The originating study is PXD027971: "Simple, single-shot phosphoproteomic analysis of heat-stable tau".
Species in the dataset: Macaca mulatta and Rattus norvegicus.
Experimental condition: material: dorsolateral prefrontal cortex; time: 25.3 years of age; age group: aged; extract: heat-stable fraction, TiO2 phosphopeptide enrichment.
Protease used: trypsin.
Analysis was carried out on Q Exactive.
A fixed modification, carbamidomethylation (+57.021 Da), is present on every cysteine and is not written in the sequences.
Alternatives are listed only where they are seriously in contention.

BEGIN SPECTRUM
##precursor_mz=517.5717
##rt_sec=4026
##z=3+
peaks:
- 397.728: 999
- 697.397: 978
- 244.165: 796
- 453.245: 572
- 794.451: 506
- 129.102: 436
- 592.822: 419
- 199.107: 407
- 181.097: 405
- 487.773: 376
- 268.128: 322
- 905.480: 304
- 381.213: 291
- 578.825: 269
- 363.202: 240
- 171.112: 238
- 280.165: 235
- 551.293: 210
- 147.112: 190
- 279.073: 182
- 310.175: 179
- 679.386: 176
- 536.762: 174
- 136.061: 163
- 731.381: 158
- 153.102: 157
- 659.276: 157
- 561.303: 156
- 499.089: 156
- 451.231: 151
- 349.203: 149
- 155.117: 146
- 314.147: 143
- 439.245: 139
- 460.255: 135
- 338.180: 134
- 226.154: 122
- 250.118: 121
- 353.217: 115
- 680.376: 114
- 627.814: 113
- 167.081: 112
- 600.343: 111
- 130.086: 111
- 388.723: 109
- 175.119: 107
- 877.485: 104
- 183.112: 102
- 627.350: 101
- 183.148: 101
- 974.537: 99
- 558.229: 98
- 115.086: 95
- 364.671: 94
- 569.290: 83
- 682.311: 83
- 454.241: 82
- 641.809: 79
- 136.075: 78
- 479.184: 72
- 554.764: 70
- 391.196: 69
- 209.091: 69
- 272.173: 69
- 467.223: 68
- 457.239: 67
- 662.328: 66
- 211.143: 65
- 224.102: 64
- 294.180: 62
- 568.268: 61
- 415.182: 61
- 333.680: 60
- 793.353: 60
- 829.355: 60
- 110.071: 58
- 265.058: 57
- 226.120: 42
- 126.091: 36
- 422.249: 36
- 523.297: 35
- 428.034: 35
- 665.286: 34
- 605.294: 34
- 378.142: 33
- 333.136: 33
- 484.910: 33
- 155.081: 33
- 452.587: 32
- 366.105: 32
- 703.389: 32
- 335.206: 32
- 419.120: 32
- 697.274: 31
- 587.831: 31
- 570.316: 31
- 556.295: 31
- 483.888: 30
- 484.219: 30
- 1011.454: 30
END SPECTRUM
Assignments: 397.728 is y7(2+) | 697.397 is y6 | 244.165 is y2 | 794.451 is y7 | 129.102 is y1-H2O | 181.097 is b2-H3PO4 | 487.773 is y9-H3PO4(2+) | 268.128 is b3-H3PO4 | 381.213 is b4-H3PO4 | 551.293 is int PPARE | 147.112 is y1 | 279.073 is b2 | 679.386 is y6-H2O | 536.762 is y9(2+) | 659.276 is b6-H3PO4 | 349.203 is y6(2+) | 439.245 is y8-H3PO4(2+) | 226.154 is y2-H2O | 680.376 is y6-NH3 | 627.814 is y11-H2O(2+) | 600.343 is y5 | 130.086 is y1-NH3 | 388.723 is y7-H2O(2+) | 877.485 is y8-H3PO4 | 183.148 is int LP-CO | 974.537 is y9-H3PO4 | 558.229 is b5-H2O | 454.241 is int PARE | 479.184 is b4 | 211.143 is int LP | 422.249 is int PPAR | 484.910 is parent-H3PO4(3+) | 366.105 is b3 | 587.831 is y11-H3PO4(2+)
What it could be:
1. T(+79.97)PSLPT(+79.97)PPAREPK [75%]
2. TPS(+79.97)LPT(+79.97)PPAREPK [25%]
The doubt is over which residue is modified.
Source protein: Microtubule-associated protein tau (MAPT, P57786)
Protein positions: 230-242
Protein's organism: Macaca mulatta
Observed mass: 1549.693 Da